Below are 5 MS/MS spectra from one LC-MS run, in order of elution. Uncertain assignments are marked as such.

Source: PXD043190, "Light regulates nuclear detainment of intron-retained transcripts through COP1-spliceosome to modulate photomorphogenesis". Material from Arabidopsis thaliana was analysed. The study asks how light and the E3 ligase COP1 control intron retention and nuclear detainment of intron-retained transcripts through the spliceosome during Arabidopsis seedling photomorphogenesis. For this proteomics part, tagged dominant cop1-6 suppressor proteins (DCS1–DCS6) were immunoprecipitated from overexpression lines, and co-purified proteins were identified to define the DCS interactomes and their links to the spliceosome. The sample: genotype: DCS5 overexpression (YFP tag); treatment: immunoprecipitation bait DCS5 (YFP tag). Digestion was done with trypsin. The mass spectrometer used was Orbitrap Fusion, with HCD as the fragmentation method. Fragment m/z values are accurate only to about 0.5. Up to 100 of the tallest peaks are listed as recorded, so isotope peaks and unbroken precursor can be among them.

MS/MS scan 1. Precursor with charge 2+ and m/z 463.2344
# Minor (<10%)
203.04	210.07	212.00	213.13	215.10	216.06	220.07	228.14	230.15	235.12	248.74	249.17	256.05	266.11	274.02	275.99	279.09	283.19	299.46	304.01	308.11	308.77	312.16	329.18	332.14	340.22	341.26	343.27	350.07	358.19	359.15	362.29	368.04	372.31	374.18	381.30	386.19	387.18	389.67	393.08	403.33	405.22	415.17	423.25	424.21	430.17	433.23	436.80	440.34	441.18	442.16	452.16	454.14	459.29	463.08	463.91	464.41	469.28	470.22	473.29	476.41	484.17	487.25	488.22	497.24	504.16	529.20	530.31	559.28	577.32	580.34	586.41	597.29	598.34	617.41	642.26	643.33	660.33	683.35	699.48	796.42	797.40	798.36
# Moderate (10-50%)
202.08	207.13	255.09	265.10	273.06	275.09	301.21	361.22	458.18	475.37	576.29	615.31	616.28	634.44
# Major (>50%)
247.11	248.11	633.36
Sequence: EYGTNLTK
Estimated confidence: very strong, 99%
Mass error: -1.1 ppm; Share of listed intensity explained: 38%
Fragment matches:
* 230.15 = y2-H2O
* 265.10 = a2
* 275.09 = b2-H2O
* 332.14 = b3-H2O
* 343.27 = y3-H2O
* 350.07 = b3
* 361.22 = y3
* 362.29 = y3 M+1
* 458.18 = y4-NH3
* 475.37 = y4
* 476.41 = y4 M+1
* 576.29 = y5
* 577.32 = y5 M+1
* 615.31 = y6-H2O
* 633.36 = y6
* 634.44 = y6 M+1
* 660.33 = b6-H2O
* 796.42 = y7
* 797.40 = y7 M+1

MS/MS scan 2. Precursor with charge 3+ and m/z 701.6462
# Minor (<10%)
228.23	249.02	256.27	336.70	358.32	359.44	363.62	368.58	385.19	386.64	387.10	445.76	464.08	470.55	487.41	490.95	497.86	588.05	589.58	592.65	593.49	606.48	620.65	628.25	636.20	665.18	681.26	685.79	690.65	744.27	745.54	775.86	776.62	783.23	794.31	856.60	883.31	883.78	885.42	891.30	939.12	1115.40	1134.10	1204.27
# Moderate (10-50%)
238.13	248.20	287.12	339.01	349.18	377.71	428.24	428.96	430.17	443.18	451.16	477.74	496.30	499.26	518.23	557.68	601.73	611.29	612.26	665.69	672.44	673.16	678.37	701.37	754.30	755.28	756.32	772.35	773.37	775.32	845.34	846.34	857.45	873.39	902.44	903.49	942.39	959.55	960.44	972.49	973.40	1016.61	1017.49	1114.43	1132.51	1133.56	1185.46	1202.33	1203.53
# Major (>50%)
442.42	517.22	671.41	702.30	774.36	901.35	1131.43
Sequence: RGSESPGTEANGN(deam)AYDFTTK
Estimated confidence: weak, 50%
Competing matches: RGSESPGTEAN(deam)GNAYDFTTK - very weak, 35%
Localization is not certain.
Fragment matches for the first candidate:
* 248.20 = y2
* 349.18 = y3
* 386.64 = b8^2+
* 430.17 = b4
* 451.16 = b9^2+
* 477.74 = b10-H2O^2+
* 496.30 = y4
* 517.22 = b5
* 518.23 = b5 M+1
* 601.73 = y11^2+
* 611.29 = y5
* 665.18 = b14^2+
* 671.41 = b7
* 672.44 = b7 M+1
* 745.54 = y14^2+
* 754.30 = b8-H2O
* 772.35 = b8
* 773.37 = b8 M+1
* 774.36 = y6
* 775.32 = y6 M+1
* 794.31 = y15^2+
* 845.34 = y7
* 846.34 = y7 M+1
* 873.39 = a9
* 901.35 = b9
* 902.44 = b9 M+1
* 942.39 = y8-H2O
* 960.44 = y8
* 972.49 = b10
* 1017.49 = y9
* 1114.43 = y10-NH3
* 1115.40 = y10-NH3 M+1
* 1131.43 = y10
* 1132.51 = y10 M+1
* 1185.46 = y11-NH3

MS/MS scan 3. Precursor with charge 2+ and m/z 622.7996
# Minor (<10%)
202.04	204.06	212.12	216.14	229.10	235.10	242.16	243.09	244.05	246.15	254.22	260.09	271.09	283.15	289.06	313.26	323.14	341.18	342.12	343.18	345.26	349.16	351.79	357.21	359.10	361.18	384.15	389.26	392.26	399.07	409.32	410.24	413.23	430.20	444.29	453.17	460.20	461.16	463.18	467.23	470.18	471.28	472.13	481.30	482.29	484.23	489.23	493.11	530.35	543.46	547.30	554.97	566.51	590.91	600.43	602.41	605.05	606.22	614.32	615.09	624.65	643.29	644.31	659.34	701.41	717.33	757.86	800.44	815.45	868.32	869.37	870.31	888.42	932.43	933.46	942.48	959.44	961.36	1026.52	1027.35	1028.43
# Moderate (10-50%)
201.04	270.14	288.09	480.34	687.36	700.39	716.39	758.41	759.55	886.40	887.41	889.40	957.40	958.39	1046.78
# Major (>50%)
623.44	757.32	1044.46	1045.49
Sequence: SISAEGGYAYAR
Estimated confidence: very strong, 99%
Mass error: +1.1 ppm; Share of listed intensity explained: 43%
Fragment matches:
* 201.04 = b2
* 229.10 = y2-NH3
* 246.15 = y2
* 260.09 = a3
* 270.14 = b3-H2O
* 288.09 = b3
* 341.18 = b4-H2O
* 359.10 = b4
* 409.32 = y3
* 410.24 = y3 M+1
* 460.20 = a5
* 463.18 = y4-NH3
* 480.34 = y4
* 481.30 = y4 M+1
* 602.41 = b7
* 643.29 = y5
* 700.39 = y6
* 757.32 = y7
* 886.40 = y8
* 887.41 = y8 M+1
* 957.40 = y9
* 958.39 = y9 M+1
* 1026.52 = y10-H2O
* 1044.46 = y10

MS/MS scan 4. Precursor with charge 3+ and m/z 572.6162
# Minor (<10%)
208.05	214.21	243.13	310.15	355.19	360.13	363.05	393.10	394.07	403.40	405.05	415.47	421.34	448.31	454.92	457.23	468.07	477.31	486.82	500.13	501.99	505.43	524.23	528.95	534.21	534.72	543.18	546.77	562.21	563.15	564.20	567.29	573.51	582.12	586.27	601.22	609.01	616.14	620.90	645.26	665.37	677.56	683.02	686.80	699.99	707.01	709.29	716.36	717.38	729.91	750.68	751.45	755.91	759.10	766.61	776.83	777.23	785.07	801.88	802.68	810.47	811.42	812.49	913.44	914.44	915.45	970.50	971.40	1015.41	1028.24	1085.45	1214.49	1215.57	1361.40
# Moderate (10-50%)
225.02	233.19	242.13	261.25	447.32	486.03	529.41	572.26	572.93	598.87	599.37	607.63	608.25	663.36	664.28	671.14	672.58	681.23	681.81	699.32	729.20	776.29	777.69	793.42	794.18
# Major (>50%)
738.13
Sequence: LQLFEDGHLTDSQGR
Estimated confidence: very strong, 99%
Mass error: -0.4 ppm; Share of listed intensity explained: 43%
Fragment matches:
* 225.02 = b2-NH3
* 242.13 = b2
* 355.19 = b3
* 360.13 = y3
* 447.32 = y4
* 457.23 = y8^2+
* 486.03 = y9^2+
* 543.18 = y10^2+
* 562.21 = y5
* 598.87 = y11-H2O^2+
* 608.25 = y11^2+
* 645.26 = y6-H2O
* 663.36 = y6
* 681.23 = y12^2+
* 738.13 = y13^2+
* 776.29 = y7
* 801.88 = y14^2+
* 913.44 = y8
* 914.44 = y8 M+1
* 970.50 = y9
* 1085.45 = y10
* 1214.49 = y11

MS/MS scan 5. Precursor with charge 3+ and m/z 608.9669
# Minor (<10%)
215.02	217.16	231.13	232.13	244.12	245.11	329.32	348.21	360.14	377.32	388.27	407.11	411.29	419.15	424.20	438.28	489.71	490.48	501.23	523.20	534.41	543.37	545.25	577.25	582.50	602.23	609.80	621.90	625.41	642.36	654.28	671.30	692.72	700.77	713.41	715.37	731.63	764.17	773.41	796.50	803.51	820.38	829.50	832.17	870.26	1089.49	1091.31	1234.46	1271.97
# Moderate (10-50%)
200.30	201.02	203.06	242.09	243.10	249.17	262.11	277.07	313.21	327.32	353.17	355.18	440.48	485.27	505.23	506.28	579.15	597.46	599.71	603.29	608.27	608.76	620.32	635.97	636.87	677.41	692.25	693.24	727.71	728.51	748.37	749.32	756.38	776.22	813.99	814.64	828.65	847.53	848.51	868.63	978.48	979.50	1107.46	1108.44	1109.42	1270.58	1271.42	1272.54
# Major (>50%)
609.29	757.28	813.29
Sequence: AQIGAIYEMVKDNEDK isolated at M+1
Estimated confidence: very strong, 99%
Share of listed intensity explained: 35%
Fragment matches:
* 200.30 = b2
* 262.11 = y2
* 313.21 = b3
* 353.17 = b4-NH3
* 489.71 = y8^2+ or b9^2+
* 505.23 = y4
* 602.23 = y5-H2O
* 620.32 = y5
* 635.97 = y10^2+
* 692.25 = y11^2+
* 748.37 = y6
* 749.32 = y6 M+1
* 756.38 = y13^2+
* 813.29 = y14^2+
* 847.53 = y7
* 848.51 = y7 M+1
* 978.48 = y8
* 1089.49 = y9-H2O
* 1107.46 = y9
* 1108.44 = y9 M+1
* 1270.58 = y10
* 1271.42 = y10 M+1